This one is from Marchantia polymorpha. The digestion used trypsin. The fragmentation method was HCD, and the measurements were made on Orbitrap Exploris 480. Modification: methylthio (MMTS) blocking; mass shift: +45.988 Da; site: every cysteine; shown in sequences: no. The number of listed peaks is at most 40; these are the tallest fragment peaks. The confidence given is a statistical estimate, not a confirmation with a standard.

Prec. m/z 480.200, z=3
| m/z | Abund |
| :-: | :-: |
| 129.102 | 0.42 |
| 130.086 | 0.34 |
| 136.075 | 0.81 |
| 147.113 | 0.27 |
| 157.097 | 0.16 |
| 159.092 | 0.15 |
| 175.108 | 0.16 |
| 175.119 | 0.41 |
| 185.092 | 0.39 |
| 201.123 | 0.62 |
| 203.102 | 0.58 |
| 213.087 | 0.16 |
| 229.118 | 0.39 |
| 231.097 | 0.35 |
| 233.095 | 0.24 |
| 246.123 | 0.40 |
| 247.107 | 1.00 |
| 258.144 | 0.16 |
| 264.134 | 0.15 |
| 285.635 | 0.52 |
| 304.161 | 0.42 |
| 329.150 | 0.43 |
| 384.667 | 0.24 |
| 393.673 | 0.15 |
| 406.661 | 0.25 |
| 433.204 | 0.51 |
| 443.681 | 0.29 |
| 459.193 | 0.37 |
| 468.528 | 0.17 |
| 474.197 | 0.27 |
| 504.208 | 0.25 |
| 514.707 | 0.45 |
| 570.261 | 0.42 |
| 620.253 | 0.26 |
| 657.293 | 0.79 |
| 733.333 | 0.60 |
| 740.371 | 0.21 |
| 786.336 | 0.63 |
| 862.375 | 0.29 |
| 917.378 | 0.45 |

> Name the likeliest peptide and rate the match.
QYTEMESHEER
Confidence: 0.99
Other contenders: none close

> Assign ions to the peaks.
{"136.08": "immonium Y", "657.29": "y5", "786.34": "y6", "203.10": "internal-TE-CO", "285.64": "y4 2+", "433.20": "y3", "917.38": "y7", "514.71": "y8-H2O 2+", "329.15": "y5 2+", "570.26": "y4", "304.16": "y2", "175.12": "y1", "459.19": "y7 2+", "231.10": "internal-TE", "474.20": "p-H2O 3+", "504.21": "b4-H2O", "384.67": "y6-H2O 2+", "213.09": "internal-TE-H2O", "264.13": "a2", "393.67": "y6 2+"}

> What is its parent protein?
Coatomer subunit delta (AXG93_3810s1120, A0A176VDM9), residues 258 to 268 (other genes whose proteins hold it: 1).

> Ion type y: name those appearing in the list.
y1, y2, y3, y4, y5, y6 and y7.

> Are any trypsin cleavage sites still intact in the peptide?
Count: 0.